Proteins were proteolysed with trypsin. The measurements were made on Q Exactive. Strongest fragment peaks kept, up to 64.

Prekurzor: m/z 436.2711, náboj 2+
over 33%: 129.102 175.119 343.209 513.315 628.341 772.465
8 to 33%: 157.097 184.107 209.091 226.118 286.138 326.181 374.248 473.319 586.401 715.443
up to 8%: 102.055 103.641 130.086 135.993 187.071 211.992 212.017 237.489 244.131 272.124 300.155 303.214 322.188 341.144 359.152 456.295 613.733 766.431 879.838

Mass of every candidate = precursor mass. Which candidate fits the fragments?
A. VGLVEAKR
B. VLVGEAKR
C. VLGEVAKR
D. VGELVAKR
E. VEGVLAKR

(D)
In terms of matched b and y ions, the counts are 6 for A, 4 for B, 5 for C, 9 for D and 6 for E.

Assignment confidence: confident, 99%
Peak identities:
immonium E: 102.055
a2: 129.102
b2: 157.097
y1: 175.119
int(GE): 187.071
b3: 286.138
int(GEL): 300.155
y2: 303.214
y3: 374.248
y4-NH3: 456.295
y4: 473.319
y5: 586.401
y6: 715.443
y7: 772.465